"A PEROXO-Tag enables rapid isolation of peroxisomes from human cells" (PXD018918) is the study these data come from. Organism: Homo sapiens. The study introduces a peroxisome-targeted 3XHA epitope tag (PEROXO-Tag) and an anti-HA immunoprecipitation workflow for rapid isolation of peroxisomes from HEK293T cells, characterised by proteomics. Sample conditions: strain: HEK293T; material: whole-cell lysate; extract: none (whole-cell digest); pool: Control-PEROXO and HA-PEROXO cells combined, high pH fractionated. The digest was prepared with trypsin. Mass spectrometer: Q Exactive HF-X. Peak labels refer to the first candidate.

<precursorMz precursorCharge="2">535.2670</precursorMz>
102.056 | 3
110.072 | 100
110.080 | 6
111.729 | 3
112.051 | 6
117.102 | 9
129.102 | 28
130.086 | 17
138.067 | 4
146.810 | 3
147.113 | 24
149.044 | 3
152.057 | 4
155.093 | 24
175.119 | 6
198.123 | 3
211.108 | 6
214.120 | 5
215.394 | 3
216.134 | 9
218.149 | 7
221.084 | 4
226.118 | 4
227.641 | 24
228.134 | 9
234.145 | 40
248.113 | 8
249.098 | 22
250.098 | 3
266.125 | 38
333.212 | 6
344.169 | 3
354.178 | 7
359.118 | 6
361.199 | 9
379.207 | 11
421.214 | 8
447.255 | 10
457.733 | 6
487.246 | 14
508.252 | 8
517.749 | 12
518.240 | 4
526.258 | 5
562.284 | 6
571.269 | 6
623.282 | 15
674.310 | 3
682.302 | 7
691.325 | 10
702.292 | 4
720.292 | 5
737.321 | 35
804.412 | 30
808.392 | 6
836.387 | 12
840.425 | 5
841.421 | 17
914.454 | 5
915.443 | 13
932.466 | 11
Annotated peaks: [(147.11, "y1"), (447.26, "y4"), (562.28, "y5"), (915.44, "y10"), (508.25, "b7"), (623.28, "b8"), (808.39, "b10"), (129.10, "y1-H2O"), (130.09, "y1-NH3"), (526.26, "p-H2O^2")]
Candidate sequences:
1) GPPGAAGDKGDK (90%)
PTMs: none
Chemical formula: C44H72N14O17
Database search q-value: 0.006
Protein: Collagen alpha-4(IV) chain (COL4A4, P53420)
Protein positions: 98-109
Organism: Homo sapiens
Order not fixed by the main ion series: G1-P2, P3-G7, K9-G10